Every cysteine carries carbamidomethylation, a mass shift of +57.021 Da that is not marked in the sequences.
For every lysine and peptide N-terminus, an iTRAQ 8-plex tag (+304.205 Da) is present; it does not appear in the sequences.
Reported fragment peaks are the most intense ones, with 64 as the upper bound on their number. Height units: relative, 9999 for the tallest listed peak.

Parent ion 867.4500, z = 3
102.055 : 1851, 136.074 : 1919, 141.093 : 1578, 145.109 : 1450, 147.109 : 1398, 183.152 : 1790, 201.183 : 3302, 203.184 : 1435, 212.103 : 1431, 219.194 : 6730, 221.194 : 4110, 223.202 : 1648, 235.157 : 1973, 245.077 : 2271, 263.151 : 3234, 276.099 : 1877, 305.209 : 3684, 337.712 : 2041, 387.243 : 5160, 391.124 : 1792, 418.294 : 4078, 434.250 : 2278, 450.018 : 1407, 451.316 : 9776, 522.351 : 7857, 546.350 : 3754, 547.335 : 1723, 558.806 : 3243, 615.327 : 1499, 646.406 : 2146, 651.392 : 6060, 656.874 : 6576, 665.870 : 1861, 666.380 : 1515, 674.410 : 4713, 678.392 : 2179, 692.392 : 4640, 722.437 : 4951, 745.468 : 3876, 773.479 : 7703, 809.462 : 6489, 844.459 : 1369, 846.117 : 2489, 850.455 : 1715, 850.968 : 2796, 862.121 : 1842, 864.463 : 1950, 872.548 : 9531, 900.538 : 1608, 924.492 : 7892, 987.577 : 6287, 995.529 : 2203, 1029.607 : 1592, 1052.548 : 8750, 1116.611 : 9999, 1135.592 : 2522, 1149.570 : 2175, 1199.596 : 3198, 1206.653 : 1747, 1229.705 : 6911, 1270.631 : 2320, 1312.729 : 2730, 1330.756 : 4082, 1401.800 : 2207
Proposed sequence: LQQVVDELTAM(ox)GADSAEAK
Reliability: fairly confident
Modified residues: oxidation on M11
Elemental formula: C96[13C]14H186N28[15N]2O39S
Precursor mass error: -13.2 ppm
Protein's organism: Phaeodactylum tricornutum
Precursor neutral mass: 2599.328 Da
Matched peaks: 102.055 immonium E | 245.077 int(DE) | 276.099 int(AM(ox)G) | 305.209 whole tag | 391.124 int(M(ox)GAD) | 418.294 b1+ | 451.316 y1+ | 522.351 y2+ | 546.350 b2+ | 651.392 y3+ | 674.410 b3+ | 722.437 y4+ | 773.479 b4+ | 809.462 y5+ | 872.548 b5+ | 924.492 y6+ | 987.577 b6+ | 995.529 y7+ | 1052.548 y8+ | 1116.611 b7+ | 1135.592 y9-CH4SO+ | 1199.596 y9+ | 1229.705 b8+ | 1270.631 y10+ | 1312.729 b9-H2O+ | 1330.756 b9+ | 1401.800 b10+

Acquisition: Species: Phaeodactylum tricornutum. Sample conditions: material: cells. Protein digestion was performed with trypsin. MS instrument: LTQ Orbitrap Velos.